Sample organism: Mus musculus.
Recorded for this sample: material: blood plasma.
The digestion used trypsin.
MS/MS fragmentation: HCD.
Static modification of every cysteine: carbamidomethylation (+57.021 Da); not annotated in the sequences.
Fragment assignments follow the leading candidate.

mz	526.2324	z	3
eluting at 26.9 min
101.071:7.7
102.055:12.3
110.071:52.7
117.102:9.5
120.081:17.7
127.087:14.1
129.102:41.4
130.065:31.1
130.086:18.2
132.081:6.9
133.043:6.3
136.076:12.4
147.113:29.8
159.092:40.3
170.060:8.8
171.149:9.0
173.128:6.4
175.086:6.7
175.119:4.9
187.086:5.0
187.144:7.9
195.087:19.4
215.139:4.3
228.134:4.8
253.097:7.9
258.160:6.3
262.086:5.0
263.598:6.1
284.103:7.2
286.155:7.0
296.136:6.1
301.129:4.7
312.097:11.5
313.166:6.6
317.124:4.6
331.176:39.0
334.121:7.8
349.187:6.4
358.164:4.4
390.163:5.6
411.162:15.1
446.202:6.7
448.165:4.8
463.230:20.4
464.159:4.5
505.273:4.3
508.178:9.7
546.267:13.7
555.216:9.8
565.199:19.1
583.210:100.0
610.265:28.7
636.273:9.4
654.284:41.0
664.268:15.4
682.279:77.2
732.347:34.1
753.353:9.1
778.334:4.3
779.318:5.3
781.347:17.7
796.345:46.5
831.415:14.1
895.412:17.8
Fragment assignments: 147.11: y1 +K, 349.19: y2 +W(+15.99), 463.23: y3 +N, 610.27: y4 +M(+15.99), 796.35: y5 +W, 895.41: y6 +V, 195.09: b2 +HG, 296.14: b3 +T, 411.16: b4 +D, 263.60: b5 2+ +D, 583.21: b6 +G, 682.28: b7 +V, 781.35: b8 +V, 129.10: y1-H2O, 130.09: y1-NH3, 331.18: y2-H2O, 446.20: y3-NH3, 546.27: y4-CH4SO, 732.35: y5-CH4SO, 779.32: y5-NH3, 390.16: y5-NH3 2+, 831.42: y6-CH4SO, 508.18: b5-H2O, 565.20: b6-H2O, 664.27: b7-H2O, 555.22: a6, 654.28: a7, 753.35: a8, 258.16: VW-CO internal, 262.09: M(+15.99)N internal, 286.16: VW internal, 317.12: NW(+15.99) internal, 334.12: WM(+15.99) internal, 448.17: WM(+15.99)N internal, 464.16: M(+15.99)NW(+15.99) internal, 110.07: H immonium, 159.09: W immonium
Sequence: HGTDDGVVWM(+15.99)NW(+15.99)K, good
Modified residues: oxidation on M10 and oxidation on W12
Formula: C69H97N19O22S
Mass error: -1.4 ppm
Matched intensity: 77%
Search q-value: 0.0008
Protein match: Fibrinogen beta chain (Fgb, Q8K0E8)
Precursor neutral mass: 1575.675 Da
Order not fixed by the main ion series: H1-G2